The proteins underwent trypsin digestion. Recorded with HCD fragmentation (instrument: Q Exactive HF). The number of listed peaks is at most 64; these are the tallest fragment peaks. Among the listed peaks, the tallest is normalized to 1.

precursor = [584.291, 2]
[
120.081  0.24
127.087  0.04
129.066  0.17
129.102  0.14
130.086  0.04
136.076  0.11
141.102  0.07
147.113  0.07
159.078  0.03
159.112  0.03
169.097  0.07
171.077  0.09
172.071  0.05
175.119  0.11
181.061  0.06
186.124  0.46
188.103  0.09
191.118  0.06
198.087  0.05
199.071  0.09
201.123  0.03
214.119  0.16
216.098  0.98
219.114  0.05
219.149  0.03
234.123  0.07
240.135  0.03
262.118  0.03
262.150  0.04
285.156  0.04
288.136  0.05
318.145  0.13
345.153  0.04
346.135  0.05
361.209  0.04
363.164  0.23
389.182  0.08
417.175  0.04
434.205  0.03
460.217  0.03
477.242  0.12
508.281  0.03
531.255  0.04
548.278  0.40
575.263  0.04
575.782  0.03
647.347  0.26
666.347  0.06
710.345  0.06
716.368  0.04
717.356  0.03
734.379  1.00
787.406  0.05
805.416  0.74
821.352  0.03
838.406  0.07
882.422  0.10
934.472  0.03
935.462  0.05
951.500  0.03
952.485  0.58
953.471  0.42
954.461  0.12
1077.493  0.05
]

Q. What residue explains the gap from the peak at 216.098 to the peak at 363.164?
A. The match is phenylalanine (F): gap 147.066, residue mass 147.068.

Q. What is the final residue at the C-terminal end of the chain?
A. It is arginine (R).

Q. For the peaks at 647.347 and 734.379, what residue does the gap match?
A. With a residue mass of 87.032, serine (S) matches the gap of 87.032.

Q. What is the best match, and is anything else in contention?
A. TNFASVANTSR
Probability correct: 95%

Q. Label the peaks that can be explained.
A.
y7: 734.379
b2: 216.098
y8: 805.416
y9: 952.485
y5: 548.278
y6: 647.347
imm(F): 120.081
b3: 363.164
y4: 477.242
y1: 175.119
b2-17: 199.071
a2: 188.103
internal-NF-28: 234.123
internal-FA-28: 191.118
internal-FA: 219.114
b2-18: 198.087
y9-17: 935.462
y8-18: 787.406
y5-17: 531.255
y2: 262.150
b4-17: 417.175
b3-18: 345.153
y7-18: 716.368
internal-VAN: 285.156
y4-17: 460.217
y7-17: 717.356
internal-AS: 159.078
precursor-17(2+): 575.782
b4: 434.205
y9-18: 934.472
internal-NF: 262.118

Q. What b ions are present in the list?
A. b2, b3 and b4.